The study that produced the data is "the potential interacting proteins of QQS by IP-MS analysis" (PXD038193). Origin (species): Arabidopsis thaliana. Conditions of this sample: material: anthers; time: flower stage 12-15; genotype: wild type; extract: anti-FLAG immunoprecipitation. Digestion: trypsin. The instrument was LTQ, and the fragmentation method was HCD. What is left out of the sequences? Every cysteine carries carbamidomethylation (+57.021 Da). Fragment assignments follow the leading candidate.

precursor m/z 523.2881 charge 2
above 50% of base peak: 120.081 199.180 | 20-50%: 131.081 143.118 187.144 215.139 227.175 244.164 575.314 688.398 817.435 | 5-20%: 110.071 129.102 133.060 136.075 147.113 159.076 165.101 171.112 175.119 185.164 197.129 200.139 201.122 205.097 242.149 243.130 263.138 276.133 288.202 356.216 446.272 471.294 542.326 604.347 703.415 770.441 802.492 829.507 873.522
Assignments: y1 +K (147.113) | y4 +PLN (471.294) | y5 +A (542.326) | y7 +LD (770.441) | b2 +FQ (276.133) | y1-H2O (129.102) | imm F (120.081)
Proposed sequence: FQLDAPLNK (secure)
Mods: none; Formula: C48H76N12O14; Calculated monoisotopic mass: 1044.5604 Da; Precursor error: +1.2 ppm; Share of listed intensity explained: 22%; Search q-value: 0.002; Protein: 12-oxophytodienoate reductase 2 (OPR2, Q8GYB8); Species: Arabidopsis thaliana; Residues the ladder does not order: F1-Q2, L3-D4, P6-N8